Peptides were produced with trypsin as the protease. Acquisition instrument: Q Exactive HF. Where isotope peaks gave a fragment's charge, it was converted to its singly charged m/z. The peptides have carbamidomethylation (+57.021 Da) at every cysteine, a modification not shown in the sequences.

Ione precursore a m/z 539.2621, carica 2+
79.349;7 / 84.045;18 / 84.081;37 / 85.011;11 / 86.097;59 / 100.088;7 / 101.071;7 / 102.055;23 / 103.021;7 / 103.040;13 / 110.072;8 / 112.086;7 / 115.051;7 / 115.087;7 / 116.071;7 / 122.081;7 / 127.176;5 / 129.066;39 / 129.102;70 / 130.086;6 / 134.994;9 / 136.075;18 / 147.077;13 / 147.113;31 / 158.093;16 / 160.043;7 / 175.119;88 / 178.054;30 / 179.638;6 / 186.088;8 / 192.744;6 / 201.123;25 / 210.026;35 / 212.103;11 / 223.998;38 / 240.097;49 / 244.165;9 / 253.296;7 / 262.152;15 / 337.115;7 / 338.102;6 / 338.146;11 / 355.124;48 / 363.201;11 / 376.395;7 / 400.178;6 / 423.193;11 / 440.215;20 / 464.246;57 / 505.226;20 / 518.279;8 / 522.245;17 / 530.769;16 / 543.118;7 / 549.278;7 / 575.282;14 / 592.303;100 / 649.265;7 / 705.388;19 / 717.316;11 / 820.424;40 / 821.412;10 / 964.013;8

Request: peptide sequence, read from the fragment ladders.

With m/z 539.2621 and charge 2+, the precursor has a neutral mass of 1076.510 Da.

y fragments, read from the C-terminus, starting with one water and one proton (19.018):
y1 175.119: +156.101 = R
y2 262.152: +87.033 = S
y3 363.201: +101.049 = T
y4 464.246: +101.045 = T
y5 592.303: +128.057 = Q
y6 705.388: +113.085 = L/I
y7 820.424: +115.036 = D
From the last y ion to the intact peptide (MH+): 257.09 = a gap consistent with C(+57.02) + P, or E + Q

So far the sequence reads {257.09}DLQTTSR, with masses in place of the unread parts. L = Leu or Ile.

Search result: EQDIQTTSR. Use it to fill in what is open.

257.09 = EQ (calculated 257.101)
Its calculated mass is 1076.510 Da, and the precursor gives 1076.510.

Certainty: very high, 99%
Ion assignments: y1 at 175.119, y2 at 262.152, y3 at 363.201, y4 at 464.246, y5 at 592.303, y6 at 705.388, y7 at 820.424, y1-NH3 at 158.093, y5-NH3 at 575.282, b2-H2O at 240.097, b3-H2O at 355.124, a1 at 102.055, Imm-E-H2O at 84.045, Imm-L/I at 86.097, Imm-Q at 101.071, Imm-R-NH3 at 112.086